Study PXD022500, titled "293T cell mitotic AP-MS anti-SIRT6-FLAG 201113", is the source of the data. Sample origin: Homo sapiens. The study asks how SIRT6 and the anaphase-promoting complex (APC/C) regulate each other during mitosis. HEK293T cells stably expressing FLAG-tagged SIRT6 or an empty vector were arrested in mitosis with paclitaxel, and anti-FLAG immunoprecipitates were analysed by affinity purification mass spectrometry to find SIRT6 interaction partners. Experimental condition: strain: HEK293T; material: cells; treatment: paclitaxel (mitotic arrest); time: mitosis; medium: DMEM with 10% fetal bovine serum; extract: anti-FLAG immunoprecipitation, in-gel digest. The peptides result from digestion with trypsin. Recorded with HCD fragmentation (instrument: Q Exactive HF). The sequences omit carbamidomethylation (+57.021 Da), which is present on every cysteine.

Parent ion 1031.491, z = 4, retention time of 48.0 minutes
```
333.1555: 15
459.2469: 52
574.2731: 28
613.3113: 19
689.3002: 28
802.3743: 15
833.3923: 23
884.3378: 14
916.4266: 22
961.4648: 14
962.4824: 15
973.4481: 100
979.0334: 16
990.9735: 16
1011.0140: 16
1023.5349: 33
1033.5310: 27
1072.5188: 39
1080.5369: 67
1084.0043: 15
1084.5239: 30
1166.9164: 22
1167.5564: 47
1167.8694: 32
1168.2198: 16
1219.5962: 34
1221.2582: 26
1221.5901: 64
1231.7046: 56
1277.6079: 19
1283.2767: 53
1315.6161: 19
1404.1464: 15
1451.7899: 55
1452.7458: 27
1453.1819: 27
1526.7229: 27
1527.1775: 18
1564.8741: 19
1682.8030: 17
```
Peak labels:
333.16: b(3)
459.25: y(3)
574.27: y(4)
689.30: y(5)
884.34: b(8)
916.43: y(7)
973.45: y(8)
1072.52: y(9)
1080.54: y(27)^3
1219.60: y(10)
1221.26: y(31)^3
1221.59: y(31)^3 M+1
1283.28: y(33)^3
Assignment: FQGEYGSDPEERPPNLKRPEDYEAVFVGNIDDHFR (confidence 0.90)
Elemental formula: C183H264N50O60 | Monoisotopic mass: 4121.9144 Da | Explained intensity: 45% | Bond coverage: 11 of 34 | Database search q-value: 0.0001 | Protein match: U3 small nucleolar RNA-associated protein 25 homolog (UTP25, Q68CQ4) | Residues: 392-426 | Protein's organism: Homo sapiens | Order taken from the database: F1-Q2, Y5-D8, P9-V25, N29-I30, H33-R35